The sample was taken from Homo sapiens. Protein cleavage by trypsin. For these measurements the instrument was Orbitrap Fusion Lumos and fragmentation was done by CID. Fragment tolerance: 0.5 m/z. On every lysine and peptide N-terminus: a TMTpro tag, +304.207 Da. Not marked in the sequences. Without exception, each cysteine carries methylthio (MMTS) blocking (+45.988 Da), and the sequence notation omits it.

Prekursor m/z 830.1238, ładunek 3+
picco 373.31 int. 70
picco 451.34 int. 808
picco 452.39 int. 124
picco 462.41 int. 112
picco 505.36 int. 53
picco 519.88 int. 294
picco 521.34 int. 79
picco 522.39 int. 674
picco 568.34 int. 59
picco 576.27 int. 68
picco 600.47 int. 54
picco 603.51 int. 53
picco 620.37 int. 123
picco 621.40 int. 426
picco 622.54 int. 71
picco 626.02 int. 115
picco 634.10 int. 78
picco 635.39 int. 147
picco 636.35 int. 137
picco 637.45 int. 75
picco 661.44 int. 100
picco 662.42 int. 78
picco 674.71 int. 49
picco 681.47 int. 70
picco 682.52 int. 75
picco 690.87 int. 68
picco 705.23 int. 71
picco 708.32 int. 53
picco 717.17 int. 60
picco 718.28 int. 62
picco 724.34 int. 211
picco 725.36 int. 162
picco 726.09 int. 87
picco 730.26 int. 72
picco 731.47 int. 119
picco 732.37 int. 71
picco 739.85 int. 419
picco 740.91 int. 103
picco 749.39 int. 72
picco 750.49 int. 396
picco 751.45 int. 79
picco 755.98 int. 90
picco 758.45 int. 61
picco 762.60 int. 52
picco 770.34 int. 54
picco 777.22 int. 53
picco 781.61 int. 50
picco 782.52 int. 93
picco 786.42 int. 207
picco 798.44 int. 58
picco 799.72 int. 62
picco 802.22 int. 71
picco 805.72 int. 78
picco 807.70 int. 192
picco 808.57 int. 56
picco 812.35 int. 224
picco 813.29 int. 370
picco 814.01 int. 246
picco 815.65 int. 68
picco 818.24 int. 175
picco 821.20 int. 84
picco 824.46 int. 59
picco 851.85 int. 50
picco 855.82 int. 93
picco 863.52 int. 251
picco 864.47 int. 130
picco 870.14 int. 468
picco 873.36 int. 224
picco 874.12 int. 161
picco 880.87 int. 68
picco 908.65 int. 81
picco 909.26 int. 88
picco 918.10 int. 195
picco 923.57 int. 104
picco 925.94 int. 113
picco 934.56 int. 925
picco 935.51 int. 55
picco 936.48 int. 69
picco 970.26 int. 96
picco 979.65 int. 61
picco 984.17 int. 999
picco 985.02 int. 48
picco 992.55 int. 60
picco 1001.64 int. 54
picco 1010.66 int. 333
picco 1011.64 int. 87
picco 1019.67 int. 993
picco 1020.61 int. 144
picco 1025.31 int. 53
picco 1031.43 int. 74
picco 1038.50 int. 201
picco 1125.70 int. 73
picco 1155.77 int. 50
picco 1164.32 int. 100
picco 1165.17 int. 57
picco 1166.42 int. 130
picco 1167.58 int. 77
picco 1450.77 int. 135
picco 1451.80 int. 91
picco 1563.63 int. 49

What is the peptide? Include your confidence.
* AEAPLHDPDLDFLEVAK - 0.99

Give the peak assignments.
451.34: y1 | 522.39: y2 | 621.40: y3 | 750.49: y4 | 863.52: y5 | 1010.66: y6 | 1125.70: y7 | 620.37: y8^2+ | 1450.77: y10 | 726.09: y10^2+ | 908.65: y13^2+ | 576.27: b3 | 786.42: b5 | 923.57: b6 | 462.41: b6^2+ | 1038.50: b7 | 519.88: b7^2+ | 626.02: b9^2+ | 682.52: b10^2+ | 739.85: b11^2+ | 813.29: b12^2+ | 870.14: b13^2+ | 934.56: b14^2+ | 984.17: b15^2+ | 1019.67: b16^2+ | 758.45: a5 | 452.39: y1 M+1 | 622.54: y3 M+1 | 751.45: y4 M+1 | 864.47: y5 M+1 | 1011.64: y6 M+1 | 1451.80: y10 M+1

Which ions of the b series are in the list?
b3, b5, b6, b7, b9, b10, b11, b12, b13, b14, b15 and b16.

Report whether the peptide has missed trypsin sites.
No.

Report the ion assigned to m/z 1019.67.
m/z 1019.67, ion b16^2+, the first 16 residues (AEAPLHDPDLDFLEVA), charge 2+.

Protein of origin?
Uncharacterized protein KIAA1671 (KIAA1671, Q9BY89), residues 333 to 349.